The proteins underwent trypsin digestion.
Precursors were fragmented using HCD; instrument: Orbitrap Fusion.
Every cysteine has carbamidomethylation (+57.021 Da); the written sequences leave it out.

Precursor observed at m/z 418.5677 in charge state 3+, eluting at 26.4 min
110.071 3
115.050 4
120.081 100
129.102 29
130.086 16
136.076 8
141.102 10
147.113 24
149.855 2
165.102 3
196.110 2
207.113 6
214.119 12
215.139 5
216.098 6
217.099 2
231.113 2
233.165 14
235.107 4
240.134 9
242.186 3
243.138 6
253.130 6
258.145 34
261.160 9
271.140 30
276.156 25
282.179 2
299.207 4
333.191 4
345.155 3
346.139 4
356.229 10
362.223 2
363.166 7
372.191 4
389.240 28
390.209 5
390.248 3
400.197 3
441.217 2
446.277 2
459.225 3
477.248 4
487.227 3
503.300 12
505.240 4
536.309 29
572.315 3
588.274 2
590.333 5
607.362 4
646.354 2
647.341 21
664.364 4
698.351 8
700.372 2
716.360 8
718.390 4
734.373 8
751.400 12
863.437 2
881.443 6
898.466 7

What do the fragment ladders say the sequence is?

The uncharged mass of the precursor at m/z 418.5677 (3+) is 1252.681 Da.

y series (read from the C-terminus; start 19.018, water plus a proton):
y1 147.113: +128.095 = K
y2 276.156: +129.043 = E
y3 389.240: +113.084 = L/I
y4 536.309: +147.069 = F
y5 664.364: +128.055 = Q
y6 751.400: +87.036 = S
y7 898.466: +147.066 = F
Intact peptide (MH+) less the final y ion: 355.22 = residues not identified by this step

b series, read from the N-terminus, beginning at a proton (1.007):
b 356.229: +355.222 = residues not identified by this step
b 503.300: +147.071 = F
b 590.333: +87.033 = S
b 718.390: +128.057 = Q

That gives (355.222 Da)FSQFLEK; these steps do not settle the rest. Mass does not tell L from I, so L stands for either.

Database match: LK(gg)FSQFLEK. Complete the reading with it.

LK(gg) weighs 355.222, for the gap of 355.222.
The peptide's calculated mass is 1252.682 Da.

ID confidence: firm, 99%
Fragment annotation: imm. F 120.081 | y1-H2O+ 129.102 | y1-NH3+ 130.086 | y1+ 147.113 | internal FS-CO 207.113 | internal SQ 216.098 | internal FS-H2O 217.099 | internal FL-CO 233.165 | internal FS 235.107 | y2-H2O+ 258.145 | internal FL 261.160 | y2+ 276.156 | internal FSQ-H2O 345.155 | b2+ 356.229 | internal FSQ 363.166 | y3+ 389.240 | internal K(gg)FS 477.248 | b3+ 503.300 | y4+ 536.309 | b4-H2O+ 572.315 | b4+ 590.333 | y5-H2O+ 646.354 | y5-NH3+ 647.341 | y5+ 664.364 | b5-H2O+ 700.372 | b5+ 718.390 | y6-NH3+ 734.373 | y6+ 751.400 | y7-NH3+ 881.443 | y7+ 898.466